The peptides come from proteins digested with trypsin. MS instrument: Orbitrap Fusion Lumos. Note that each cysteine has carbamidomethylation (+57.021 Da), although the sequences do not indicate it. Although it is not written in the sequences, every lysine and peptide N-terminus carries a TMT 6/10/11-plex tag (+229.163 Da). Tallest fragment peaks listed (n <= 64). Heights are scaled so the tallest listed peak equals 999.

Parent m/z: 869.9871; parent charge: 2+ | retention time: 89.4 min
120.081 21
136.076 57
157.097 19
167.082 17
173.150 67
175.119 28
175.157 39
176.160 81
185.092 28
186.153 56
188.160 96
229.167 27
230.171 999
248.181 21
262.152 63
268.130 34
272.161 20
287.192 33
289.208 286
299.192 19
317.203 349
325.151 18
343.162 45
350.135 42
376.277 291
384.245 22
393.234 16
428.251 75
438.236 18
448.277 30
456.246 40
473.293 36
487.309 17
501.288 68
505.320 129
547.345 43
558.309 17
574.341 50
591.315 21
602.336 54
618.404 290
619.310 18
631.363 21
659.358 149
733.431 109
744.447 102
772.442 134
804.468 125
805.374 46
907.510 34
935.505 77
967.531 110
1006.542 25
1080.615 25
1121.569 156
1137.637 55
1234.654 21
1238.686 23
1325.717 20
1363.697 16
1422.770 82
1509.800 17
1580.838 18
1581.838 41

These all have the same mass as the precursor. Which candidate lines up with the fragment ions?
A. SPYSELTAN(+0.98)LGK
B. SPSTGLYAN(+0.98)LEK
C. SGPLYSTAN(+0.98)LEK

Choice B, SPSTGLYAN(+0.98)LEK. Ion types: b and y; matched: 5 for A, 21 for B and 12 for C.

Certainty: very strong, 99%
Marked peaks:
ion	m/z
Y immonium	136.076
int PS-CO	157.097
int PS-H2O	167.082
int PS	185.092
cleaved tag	230.171
int TGL	272.161
a1	289.208
b1	317.203
int PSTG	343.162
int YAN(+0.98)	350.135
y1	376.277
int PSTGL	456.246
a3	473.293
y2-H2O	487.309
b3	501.288
y2	505.320
a4	574.341
b4	602.336
y3	618.404
int PSTGLY	619.310
a5	631.363
b5	659.358
y4	733.431
a6	744.447
b6	772.442
y5	804.468
a7	907.510
b7	935.505
y6	967.531
b8	1006.542
y7	1080.615
b9	1121.569
y8	1137.637
b10	1234.654
y9	1238.686
y10	1325.717
b11	1363.697
y11	1422.770